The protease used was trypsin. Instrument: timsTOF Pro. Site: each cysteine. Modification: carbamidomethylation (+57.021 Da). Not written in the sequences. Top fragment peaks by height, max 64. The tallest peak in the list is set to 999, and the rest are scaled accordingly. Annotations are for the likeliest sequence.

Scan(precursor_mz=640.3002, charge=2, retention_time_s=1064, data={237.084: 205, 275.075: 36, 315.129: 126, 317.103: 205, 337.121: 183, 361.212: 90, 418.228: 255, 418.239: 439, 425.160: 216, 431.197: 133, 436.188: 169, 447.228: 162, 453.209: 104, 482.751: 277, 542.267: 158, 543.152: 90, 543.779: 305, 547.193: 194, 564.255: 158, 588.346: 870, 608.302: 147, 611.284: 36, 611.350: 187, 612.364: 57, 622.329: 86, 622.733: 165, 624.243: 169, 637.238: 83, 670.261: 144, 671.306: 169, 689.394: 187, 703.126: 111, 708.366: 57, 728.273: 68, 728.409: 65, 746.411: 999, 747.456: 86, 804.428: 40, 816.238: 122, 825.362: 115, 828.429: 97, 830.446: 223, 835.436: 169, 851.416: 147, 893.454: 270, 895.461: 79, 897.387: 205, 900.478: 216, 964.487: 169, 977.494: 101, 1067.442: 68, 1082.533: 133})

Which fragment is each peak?
361.212: y3, 418.239: y4, 447.228: y9++, 482.751: y10++, 588.346: y6, 608.302: parent-CH4SO++, 689.394: y7, 728.409: y8-H2O, 746.411: y8, 893.454: y9, 964.487: y10

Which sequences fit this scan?
EDAAM[Oxidation]GTAVGSVR
Assignment confidence: almost certain, 99%